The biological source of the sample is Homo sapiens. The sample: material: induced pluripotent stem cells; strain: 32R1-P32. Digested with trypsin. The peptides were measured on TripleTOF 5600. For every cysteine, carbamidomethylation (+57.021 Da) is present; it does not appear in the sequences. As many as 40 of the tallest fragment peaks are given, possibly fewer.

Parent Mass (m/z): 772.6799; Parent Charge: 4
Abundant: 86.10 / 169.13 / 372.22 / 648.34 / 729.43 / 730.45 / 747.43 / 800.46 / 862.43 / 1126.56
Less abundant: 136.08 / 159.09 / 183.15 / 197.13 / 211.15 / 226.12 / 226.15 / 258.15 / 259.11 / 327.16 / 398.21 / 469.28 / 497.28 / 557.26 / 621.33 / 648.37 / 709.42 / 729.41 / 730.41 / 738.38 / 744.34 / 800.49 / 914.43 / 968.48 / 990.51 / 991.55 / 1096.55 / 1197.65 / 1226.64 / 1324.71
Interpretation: SGGPVVVLVQLEREEEVTGPVIAPLFPQK
Conf.: tentative
Peak annotations:
372.22	y3
729.43	y6
800.46	y7
398.21	b5
497.28	b6
709.42	b8
258.15	y2-NH3
469.28	a6
86.10	imm L/I